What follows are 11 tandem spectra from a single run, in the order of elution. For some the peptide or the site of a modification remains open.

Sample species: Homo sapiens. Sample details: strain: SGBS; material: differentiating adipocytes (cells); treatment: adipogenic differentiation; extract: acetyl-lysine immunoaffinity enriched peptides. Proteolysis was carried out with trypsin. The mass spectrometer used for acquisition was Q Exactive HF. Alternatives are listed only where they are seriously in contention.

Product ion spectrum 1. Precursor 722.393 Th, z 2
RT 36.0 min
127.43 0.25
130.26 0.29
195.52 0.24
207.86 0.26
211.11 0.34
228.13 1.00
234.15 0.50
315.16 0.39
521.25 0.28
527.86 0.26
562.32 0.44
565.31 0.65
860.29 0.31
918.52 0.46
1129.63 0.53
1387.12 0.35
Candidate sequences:
- INSPNSK[+42.0106]VNTLSK: strong, 90%
Fragment ions:
- b2-NH3, 211.11
- b2, 228.13
- y2, 234.15
- b3, 315.16
- y5, 562.32
- y10(2+), 565.31
- y8, 918.52
- y10, 1129.63

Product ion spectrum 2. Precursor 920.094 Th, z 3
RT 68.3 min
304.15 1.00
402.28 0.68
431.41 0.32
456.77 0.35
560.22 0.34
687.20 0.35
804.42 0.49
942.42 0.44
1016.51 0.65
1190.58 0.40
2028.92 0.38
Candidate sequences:
- QDGQFSVLFTK[+42.0106]C[+57.0215]DSSPDSAEDVRK: weak, 55%
Fragment ions:
- y3, 402.28
- y7, 804.42
- y16(2+), 942.42
- y9, 1016.51
- y11, 1190.58

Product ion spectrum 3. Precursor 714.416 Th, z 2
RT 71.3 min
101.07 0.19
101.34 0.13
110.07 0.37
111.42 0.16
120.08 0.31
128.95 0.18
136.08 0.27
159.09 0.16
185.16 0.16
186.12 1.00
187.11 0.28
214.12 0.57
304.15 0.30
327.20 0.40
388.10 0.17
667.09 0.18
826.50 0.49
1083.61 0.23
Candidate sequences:
- NVIFQPVAELK[+42.0106]K: moderate, 80%
- NVIFQPVAELKK[+42.0106]: very weak, 10%
The site of the modification is ambiguous.
Fragment ions (top candidate):
- imm Q, 101.07
- imm F, 120.08
- a2, 186.12
- b2, 214.12
- b3, 327.20
- y7, 826.50
- y9-H2O, 1083.61

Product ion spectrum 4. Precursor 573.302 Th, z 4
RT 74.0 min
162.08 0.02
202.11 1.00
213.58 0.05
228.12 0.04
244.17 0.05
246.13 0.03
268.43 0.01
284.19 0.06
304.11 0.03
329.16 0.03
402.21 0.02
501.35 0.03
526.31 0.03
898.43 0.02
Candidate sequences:
- AMLAKLQRTRANSM[+15.9949]EGLMPR: very weak, 20%
- AMLAKLQRTRANSMEGLM[+15.9949]PR: very weak, 20%
- AM[+15.9949]LAKLQRTRANSMEGLMPR: very weak, 10%
The site of the modification is ambiguous.
Fragment ions (top candidate):
- y3(2+), 202.11

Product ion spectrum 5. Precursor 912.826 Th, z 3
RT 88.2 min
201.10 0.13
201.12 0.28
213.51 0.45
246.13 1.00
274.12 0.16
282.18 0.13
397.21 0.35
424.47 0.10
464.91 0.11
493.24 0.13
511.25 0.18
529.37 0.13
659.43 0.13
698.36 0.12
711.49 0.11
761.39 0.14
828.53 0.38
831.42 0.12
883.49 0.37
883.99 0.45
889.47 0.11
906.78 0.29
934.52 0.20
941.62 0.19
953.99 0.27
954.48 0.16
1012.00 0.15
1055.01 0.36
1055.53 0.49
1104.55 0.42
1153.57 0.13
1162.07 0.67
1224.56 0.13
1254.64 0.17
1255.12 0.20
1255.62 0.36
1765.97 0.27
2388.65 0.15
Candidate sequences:
- C[+57.0215]IPALDSLTPANEDQK[+42.0106]IGIEIIKR: weak, 60%
Fragment ions:
- a2, 246.13
- b2, 274.12
- int(IPA), 282.18
- int(PALD), 397.21
- y4, 529.37
- y7, 828.53
- y15(2+), 883.49
- y15(2+) isotope, 883.99
- y8, 941.62
- b20(2+), 1104.55
- y15, 1765.97

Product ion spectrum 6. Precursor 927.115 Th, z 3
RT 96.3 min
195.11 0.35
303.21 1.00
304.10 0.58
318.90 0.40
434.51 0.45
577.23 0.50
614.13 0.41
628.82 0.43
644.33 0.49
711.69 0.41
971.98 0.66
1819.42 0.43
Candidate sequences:
- YGDPGSLFGFSLAMHWQLQPEDKR: weak, 60%
Fragment ions:
- y2, 303.21
- b6, 577.23
- y5, 644.33
- y16(2+), 971.98

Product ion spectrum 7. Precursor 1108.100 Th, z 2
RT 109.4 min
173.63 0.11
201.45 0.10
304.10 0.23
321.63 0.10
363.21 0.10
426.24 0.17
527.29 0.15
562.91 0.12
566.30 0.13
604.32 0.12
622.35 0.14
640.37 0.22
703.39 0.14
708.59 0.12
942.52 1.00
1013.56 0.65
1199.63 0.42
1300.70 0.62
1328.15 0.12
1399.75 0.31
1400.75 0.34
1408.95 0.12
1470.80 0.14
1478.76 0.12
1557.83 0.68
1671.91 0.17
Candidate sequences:
- TLQTTISAVTWAPAAVLGMAGR: strong, 90%
Fragment ions:
- b4-H2O, 426.24
- b5-H2O, 527.29
- y6, 604.32
- b6-H2O, 640.37
- y7, 703.39
- y10, 942.52
- y11, 1013.56
- y12, 1199.63
- y14, 1399.75
- y14 isotope, 1400.75
- y15, 1470.80
- y16, 1557.83

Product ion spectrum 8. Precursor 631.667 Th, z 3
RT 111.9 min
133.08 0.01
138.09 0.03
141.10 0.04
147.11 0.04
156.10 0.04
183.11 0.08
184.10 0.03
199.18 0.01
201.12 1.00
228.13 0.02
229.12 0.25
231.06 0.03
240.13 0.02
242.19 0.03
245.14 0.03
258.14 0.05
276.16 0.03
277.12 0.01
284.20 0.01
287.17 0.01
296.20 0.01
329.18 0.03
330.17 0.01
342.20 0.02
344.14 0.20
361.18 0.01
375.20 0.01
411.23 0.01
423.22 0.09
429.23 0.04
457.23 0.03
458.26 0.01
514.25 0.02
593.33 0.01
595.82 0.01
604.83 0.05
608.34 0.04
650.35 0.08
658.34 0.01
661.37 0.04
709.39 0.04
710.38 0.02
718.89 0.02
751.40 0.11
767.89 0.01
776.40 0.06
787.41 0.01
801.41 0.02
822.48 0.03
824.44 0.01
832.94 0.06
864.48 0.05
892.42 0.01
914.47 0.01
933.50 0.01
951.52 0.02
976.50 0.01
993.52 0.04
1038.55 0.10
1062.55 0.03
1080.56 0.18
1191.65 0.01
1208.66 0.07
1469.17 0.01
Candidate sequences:
- DLLDDLKSELTGK[+42.0106]FEK: very strong, 98%
Fragment ions:
- y1, 147.11
- a2, 201.12
- int(GK[+42.0106]), 228.13
- b2, 229.12
- int(DD), 231.06
- int(LK), 242.19
- y2-H2O, 258.14
- y2, 276.16
- int(FE), 277.12
- int(TGK[+42.0106]), 329.18
- int(SEL), 330.17
- b3, 342.20
- int(LDD), 344.14
- int(GK[+42.0106]F), 375.20
- y3, 423.22
- a4, 429.23
- b4, 457.23
- y4, 593.33
- y10-H2O(2+), 595.82
- y10(2+), 604.83
- y5, 650.35
- y11(2+), 661.37
- y12(2+), 718.89
- y6, 751.40
- y13-NH3(2+), 767.89
- y13(2+), 776.40
- y14-NH3(2+), 824.44
- y14(2+), 832.94
- y7, 864.48
- y8-NH3, 976.50
- y8, 993.52
- y9-H2O, 1062.55
- y9, 1080.56
- y10, 1208.66

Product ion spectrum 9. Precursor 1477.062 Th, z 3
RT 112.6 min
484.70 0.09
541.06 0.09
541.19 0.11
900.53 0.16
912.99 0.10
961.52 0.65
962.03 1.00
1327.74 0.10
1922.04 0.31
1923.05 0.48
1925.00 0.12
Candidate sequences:
- SYAAYALKTWAHC[+57.0215]M[+15.9949]SYSNSALNPLLYAFLGSHFRQAFR: weak, 60%
Fragment ions:
- y7, 961.52
- y16(2+), 962.03
- y16, 1923.05

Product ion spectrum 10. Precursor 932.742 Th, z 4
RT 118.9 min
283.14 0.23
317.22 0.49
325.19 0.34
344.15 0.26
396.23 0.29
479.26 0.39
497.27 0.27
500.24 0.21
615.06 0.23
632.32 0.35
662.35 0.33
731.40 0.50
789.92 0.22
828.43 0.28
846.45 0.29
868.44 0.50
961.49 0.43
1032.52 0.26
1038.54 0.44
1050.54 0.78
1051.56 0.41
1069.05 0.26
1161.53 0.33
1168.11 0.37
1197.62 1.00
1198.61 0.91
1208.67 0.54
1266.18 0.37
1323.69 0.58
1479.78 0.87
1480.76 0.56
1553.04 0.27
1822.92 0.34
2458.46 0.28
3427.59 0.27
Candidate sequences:
- KLDSLTTSFGFPVGAATLVDEVGVDVAK[+42.0106]HVAEDLGK: strong, 90%
Fragment ions:
- y3, 317.22
- int(PVGA), 325.19
- int(VDE), 344.15
- b9(2+), 497.27
- y6, 632.32
- y12(2+), 662.35
- y7, 731.40
- y15(2+), 789.92
- b8-H2O, 828.43
- b8, 846.45
- y8, 868.44
- y18(2+), 961.49
- b10-H2O, 1032.52
- y9, 1038.54
- b10, 1050.54
- y23(2+), 1168.11
- b11, 1197.62
- y11, 1208.67
- y25(2+), 1266.18
- y12, 1323.69
- y14, 1479.78
- y17, 1822.92

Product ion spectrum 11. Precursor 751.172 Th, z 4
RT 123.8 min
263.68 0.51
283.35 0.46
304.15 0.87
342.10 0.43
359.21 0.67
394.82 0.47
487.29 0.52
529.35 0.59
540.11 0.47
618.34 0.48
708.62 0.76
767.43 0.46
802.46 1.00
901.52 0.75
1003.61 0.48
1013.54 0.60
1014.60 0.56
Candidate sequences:
- DLLDDLK[+42.0106]SELTGKFEKLIVALMKPSR: very weak, 20%
- DLLDDLKSELTGKFEK[+42.0106]LIVALMKPSR: very weak, 20%
- DLLDDLKSELTGK[+42.0106]FEKLIVALMKPSR: very weak, 15%
The site of the modification is ambiguous.
Fragment ions (top candidate):
- y3, 359.21
- y4, 487.29
- y5, 618.34
- y7, 802.46
- y8, 901.52
- y9, 1014.60